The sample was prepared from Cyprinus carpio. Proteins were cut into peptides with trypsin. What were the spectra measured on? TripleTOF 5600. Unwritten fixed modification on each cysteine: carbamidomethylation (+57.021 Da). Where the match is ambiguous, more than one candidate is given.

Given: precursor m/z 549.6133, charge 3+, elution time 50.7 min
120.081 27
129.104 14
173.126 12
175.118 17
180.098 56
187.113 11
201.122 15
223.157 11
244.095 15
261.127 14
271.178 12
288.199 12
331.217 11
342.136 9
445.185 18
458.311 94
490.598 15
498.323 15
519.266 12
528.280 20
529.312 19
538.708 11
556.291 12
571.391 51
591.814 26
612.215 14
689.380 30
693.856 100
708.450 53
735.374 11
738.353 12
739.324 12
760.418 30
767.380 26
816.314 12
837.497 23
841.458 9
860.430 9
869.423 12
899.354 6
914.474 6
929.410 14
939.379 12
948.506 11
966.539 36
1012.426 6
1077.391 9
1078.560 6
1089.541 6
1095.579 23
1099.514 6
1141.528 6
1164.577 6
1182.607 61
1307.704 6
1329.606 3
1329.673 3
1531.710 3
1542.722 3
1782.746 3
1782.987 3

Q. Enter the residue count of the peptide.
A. 14 residues long.

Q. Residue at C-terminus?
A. That is arginine (R).

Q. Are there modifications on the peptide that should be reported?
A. Yes, modified as follows: oxidation on M2.

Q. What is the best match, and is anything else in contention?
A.
1. IM[Oxidation]GFSEEEHIGLLR [near certain]

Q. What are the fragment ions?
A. y1 175.118, y2 288.199, y4 458.311, y5 571.391, y6 708.450, y7 837.497, y8 966.539, y9 1095.579, y10 1182.607, y10(2+) 591.814, y11 1329.673, y12(2+) 693.856, y13(2+) 767.380, b2 261.127, b8 939.379, y2-NH3 271.178, y9-NH3 1078.560, y13-CH4SO(2+) 735.374, parent-CH4SO(3+) 528.280, Imm-F 120.081